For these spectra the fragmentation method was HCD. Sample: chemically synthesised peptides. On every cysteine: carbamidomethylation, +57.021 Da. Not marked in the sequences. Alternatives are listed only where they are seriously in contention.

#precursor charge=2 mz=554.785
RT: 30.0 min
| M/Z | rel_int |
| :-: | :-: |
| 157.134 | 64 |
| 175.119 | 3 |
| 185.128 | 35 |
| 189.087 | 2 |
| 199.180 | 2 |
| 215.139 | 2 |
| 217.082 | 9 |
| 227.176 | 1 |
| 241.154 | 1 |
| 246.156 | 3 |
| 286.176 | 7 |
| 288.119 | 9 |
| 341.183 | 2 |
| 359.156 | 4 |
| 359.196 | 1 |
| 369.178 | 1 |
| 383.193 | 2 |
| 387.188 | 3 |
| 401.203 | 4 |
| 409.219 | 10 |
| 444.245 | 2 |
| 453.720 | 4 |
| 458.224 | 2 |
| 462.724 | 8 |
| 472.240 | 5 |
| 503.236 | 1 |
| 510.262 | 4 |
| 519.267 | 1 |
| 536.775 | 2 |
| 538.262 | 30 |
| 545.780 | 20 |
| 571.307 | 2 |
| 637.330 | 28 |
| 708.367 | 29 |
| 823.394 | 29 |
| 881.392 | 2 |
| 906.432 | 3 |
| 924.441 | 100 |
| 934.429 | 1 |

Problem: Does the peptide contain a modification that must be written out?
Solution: No, none to report.

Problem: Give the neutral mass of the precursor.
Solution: Applying (m/z − 1.00728) × 2 yields 1107.555 Da.

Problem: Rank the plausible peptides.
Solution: AITDAVEYAR 99%

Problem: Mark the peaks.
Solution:
175.119: y1+
246.156: y2+
409.219: y3+
538.262: y4+
637.330: y5+
708.367: y6+
823.394: y7+
924.441: y8+
462.724: y8++
519.267: y9++
185.128: b2+
286.176: b3+
401.203: b4+
472.240: b5+
571.307: b6+
906.432: y8-H2O+
453.720: y8-H2O++
510.262: y9-H2O++
383.193: b4-H2O+
157.134: a2+
444.245: a5+
545.780: p-H2O++
189.087: int TD-CO
215.139: int IT
217.082: int TD
288.119: int TDA
387.188: int TDAV

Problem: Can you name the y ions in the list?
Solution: y1, y2, y3, y4, y5, y6, y7, y8 and y9.

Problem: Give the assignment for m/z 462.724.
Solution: That's y8++ at m/z 462.724, in other words the last 8 residues (TDAVEYAR), charge 2+.